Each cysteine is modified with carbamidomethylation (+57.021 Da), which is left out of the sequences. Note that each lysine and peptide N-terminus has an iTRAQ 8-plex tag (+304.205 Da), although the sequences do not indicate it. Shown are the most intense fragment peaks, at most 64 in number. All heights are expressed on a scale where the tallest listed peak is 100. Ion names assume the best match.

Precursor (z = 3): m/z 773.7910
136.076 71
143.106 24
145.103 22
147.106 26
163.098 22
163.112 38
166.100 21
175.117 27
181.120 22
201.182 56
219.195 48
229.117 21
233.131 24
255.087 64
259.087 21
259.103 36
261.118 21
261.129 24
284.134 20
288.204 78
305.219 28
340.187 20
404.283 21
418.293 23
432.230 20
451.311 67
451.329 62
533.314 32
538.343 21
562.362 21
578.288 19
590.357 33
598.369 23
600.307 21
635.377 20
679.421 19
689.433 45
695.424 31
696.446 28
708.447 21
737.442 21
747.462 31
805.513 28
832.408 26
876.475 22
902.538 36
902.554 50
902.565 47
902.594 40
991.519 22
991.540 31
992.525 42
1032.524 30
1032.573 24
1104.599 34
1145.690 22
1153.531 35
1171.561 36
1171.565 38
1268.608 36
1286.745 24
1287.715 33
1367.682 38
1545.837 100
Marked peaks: y1 +K 451.31, y2 +S 538.34, y4 +GL 708.45, y5 +P 805.51, y6 +P 902.57, b1 +V 404.28, b2 +E 533.31, b4 +TL 747.46, b5 +E 876.48, b6 +D 991.52, b7 +L 1104.60
Hits:
- VETLEDLVTIPPGLSK (high, 99%)
Chemical formula: C91[13C]14H179N23[15N]2O32
Theoretical neutral mass: 2318.3558 Da
Matched intensity: 16%
Backbone bonds with an ion: 11 of 15
Order taken from the database: T3-L4, V8-I10, G13-L14

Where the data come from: Taxonomy: Arachis hypogaea. Sample details: run type: fraction series; material: shell; extract: high-pH reversed-phase peptide fraction; itraq channels: mixed treatment conditions. The digestion used trypsin. Note that the instrument was TripleTOF 5600.